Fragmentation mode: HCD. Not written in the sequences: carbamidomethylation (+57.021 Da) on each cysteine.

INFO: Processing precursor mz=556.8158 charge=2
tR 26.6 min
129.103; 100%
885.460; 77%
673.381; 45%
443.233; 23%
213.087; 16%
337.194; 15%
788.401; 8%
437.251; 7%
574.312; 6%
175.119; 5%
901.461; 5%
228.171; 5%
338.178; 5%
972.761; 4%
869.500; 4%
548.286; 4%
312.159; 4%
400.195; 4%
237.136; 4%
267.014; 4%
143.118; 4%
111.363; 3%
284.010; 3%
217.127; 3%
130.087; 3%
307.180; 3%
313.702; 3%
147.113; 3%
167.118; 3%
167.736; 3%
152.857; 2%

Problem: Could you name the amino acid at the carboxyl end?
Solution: Arginine (R).

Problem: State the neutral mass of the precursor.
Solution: 1111.617 Da, found by subtracting 1.00728 from the m/z and multiplying the difference by 2.

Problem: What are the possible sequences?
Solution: VKPDVHVYR (0.99)

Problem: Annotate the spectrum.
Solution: y(1) = 175.119, PD internal = 213.087, b(2) = 228.171, VH internal = 237.136, PDV internal = 312.159, y(5) 2+ = 337.194, y(2) = 338.178, HVY internal = 400.195, y(3) = 437.251, y(7) 2+ = 443.233, PDVHV internal = 548.286, y(4) = 574.312, y(5) = 673.381, y(6) = 788.401, y(7) = 885.460

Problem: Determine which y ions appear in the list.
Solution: y1, y2, y3, y4, y5, y6 and y7.

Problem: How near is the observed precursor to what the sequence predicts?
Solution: The error is +2.9 ppm, given a calculated m/z of 556.8142.